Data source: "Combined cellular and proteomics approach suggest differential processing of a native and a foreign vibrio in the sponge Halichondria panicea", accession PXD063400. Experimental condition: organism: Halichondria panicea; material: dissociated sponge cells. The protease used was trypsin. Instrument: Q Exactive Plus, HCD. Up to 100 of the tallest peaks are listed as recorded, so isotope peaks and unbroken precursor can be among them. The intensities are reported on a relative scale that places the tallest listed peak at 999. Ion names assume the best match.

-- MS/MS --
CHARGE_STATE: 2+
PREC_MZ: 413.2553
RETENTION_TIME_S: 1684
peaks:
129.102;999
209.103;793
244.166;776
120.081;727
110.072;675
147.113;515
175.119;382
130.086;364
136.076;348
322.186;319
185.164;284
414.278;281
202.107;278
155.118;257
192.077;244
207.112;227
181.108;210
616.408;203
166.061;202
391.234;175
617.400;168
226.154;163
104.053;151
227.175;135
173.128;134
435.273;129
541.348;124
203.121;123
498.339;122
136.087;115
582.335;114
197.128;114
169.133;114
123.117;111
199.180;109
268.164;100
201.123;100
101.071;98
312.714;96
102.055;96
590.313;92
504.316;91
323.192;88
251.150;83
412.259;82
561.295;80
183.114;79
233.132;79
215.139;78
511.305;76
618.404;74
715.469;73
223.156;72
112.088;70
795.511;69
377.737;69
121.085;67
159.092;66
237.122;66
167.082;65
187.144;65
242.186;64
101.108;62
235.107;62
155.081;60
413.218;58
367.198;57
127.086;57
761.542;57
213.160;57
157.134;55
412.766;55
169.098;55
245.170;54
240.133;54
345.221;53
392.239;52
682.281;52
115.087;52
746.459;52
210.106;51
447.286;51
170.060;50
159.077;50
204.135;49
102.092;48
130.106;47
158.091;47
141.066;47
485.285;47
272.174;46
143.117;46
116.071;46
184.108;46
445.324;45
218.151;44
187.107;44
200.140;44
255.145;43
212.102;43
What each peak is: y1 (147.113) | y2 (244.166) | y3 (391.234) | y4 (504.316) | y5 (617.400) | y6(2+) (377.737) | b2 (209.103) | b3 (322.186) | b4 (435.273) | b5 (582.335) | y1-H2O (129.102) | y1-NH3 (130.086) | y2-H2O (226.154) | a2 (181.108) | int. HLIF (511.305) | imm K (101.108) | imm H (110.072) | imm F (120.081) | imm F+i (121.085) | y1-H2O+i (130.106) | b2+i (210.106) | y2+i (245.170) | b3+i (323.192) | y3+i (392.239) | y5+i (618.404)
Candidate: AHLIFPK
ID confidence: secure
PTMs: none
Error: +6.3 ppm
Backbone bonds with an ion: 6 of 6
Residues whose order the peaks leave open: none